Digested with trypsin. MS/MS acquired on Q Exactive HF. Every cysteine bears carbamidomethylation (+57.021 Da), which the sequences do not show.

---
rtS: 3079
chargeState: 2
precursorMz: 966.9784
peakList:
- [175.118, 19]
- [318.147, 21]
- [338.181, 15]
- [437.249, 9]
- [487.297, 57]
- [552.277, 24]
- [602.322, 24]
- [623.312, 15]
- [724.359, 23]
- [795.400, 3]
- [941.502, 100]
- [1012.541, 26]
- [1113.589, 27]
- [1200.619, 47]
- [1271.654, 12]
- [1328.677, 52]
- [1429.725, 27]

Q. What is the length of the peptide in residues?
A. Residue count: 19.

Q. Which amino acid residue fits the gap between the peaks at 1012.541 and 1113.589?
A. Between the peaks lies a gap of 101.048, matching threonine (T), for which the residue mass is 101.048.

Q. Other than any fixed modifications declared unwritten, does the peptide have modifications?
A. Yes. What should be reported: oxidation on M3.

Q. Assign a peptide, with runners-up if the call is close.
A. {"IGM(ox)WTGASTAPELDGALAR": "confident"}

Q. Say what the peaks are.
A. 175.118 is y(1) | 318.147 is b(3) | 487.297 is y(5) | 602.322 is y(6) | 941.502 is y(9) | 1012.541 is y(10) | 1113.589 is y(11) | 1200.619 is y(12) | 1271.654 is y(13) | 1328.677 is y(14) | 1429.725 is y(15)

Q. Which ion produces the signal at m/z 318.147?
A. The ion b(3) accounts for m/z 318.147: the first 3 residues (IGM), charge 1+.